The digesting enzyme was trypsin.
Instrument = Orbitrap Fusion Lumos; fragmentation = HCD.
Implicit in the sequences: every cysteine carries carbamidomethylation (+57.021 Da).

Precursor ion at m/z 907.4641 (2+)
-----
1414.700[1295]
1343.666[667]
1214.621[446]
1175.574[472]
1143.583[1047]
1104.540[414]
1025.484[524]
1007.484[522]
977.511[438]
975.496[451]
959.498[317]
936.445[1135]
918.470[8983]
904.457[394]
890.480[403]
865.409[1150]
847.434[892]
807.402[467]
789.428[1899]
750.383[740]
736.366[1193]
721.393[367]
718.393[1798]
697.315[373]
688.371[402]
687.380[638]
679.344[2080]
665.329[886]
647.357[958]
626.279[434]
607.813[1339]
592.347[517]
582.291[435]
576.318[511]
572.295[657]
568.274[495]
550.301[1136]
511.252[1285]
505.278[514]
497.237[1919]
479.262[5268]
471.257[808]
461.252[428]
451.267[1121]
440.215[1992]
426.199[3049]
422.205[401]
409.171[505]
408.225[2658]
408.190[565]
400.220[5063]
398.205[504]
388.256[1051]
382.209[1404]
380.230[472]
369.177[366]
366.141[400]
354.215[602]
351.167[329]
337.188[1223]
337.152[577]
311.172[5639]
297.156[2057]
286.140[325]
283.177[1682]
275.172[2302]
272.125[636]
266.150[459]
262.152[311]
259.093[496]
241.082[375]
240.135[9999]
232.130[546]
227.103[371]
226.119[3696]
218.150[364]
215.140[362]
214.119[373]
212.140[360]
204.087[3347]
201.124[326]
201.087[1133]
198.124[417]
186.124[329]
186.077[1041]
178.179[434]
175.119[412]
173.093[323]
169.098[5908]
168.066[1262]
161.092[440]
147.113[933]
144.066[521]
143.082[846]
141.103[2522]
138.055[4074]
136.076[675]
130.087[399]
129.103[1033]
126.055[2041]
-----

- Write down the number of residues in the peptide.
  It has 21 residues.

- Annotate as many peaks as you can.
  161.092 [y2 +AA]; 232.130 [y3 +A]; 400.220 [y5 +PA]; 471.257 [y6 +A]; 1025.484 [y11]; 169.098 [b2 +AP]; 240.135 [b3 +A]; 337.188 [b4 +P]; 408.225 [b5 +A]; 479.262 [b6 +A]; 576.318 [b7 +P]; 647.357 [b8 +A]; 718.393 [b9 +A]; 789.428 [b10 +A]; 918.470 [b11 +E]; 1143.583 [b13 +PQ]; 1214.621 [b14 +A]; 1343.666 [b15 +E]; 1414.700 [b16 +A]; 143.082 [y2-H2O]; 214.119 [y3-H2O]; 582.291 [y7-H2O]; 1007.484 [y11-H2O]; 461.252 [b6-H2O]; 141.103 [a2]; 212.140 [a3]; 380.230 [a5]; 451.267 [a6]; 890.480 [a11]; 173.093 [AE-CO internal]; 198.124 [PQ-CO internal]; 201.087 [AE internal]; 226.119 [PQ internal]; 227.103 [EP internal]; 266.150 [PAP internal]; 272.125 [AAE internal]; 297.156 [PQA internal]; 311.172 [APAA internal]; 369.177 [AAEP internal]; 426.199 [AEPQ internal]; 440.215 [PAAAE internal]; 497.237 [PQAEA internal]; 505.278 [PAPAAP internal]

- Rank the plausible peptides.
  APAPAAPAAAEPQAEAPAAAA, high

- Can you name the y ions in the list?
  y2, y3, y5, y6 and y11.

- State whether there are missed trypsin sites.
  None were missed.

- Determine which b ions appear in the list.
  b2, b3, b4, b5, b6, b7, b8, b9, b10, b11, b13, b14, b15 and b16.